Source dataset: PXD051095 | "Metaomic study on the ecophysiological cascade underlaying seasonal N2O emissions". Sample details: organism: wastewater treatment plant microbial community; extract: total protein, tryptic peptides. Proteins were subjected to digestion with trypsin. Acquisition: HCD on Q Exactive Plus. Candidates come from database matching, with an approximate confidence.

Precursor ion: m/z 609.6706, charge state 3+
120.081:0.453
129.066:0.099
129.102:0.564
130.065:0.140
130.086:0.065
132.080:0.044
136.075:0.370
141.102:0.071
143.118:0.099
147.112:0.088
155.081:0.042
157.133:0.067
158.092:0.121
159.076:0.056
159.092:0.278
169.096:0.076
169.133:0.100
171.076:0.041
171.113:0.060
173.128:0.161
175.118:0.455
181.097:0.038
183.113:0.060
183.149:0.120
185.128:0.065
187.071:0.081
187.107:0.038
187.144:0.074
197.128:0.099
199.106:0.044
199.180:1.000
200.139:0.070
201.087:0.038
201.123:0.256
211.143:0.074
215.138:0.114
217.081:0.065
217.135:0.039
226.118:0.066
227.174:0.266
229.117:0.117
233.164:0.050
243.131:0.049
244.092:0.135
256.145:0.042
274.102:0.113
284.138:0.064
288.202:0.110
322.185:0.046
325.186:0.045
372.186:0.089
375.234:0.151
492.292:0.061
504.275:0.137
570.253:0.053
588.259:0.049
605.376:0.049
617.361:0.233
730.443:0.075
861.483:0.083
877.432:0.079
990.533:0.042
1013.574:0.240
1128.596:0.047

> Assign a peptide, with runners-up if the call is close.
LITDGAKDPWLLESLR [secure]

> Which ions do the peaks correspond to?
175.118 y(1), 288.202 y(2), 375.234 y(3), 504.275 y(4), 617.361 y(5), 730.443 y(6), 1013.574 y(8), 1128.596 y(9), 227.174 b(2), 158.092 y(1)-NH3, 199.180 a(2), 244.092 internal-DGA, 274.102 internal-TDG, 372.186 internal-DGAK, 159.092 immonium W

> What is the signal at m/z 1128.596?
Ion y(9) is the peak at m/z 1128.596: the last 9 residues (DPWLLESLR), charge 1+.

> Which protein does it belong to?
Leucine-binding protein domain-containing protein (BN381_130109, R4YZU0, Candidatus Neomicrothrix), residues 405 to 420.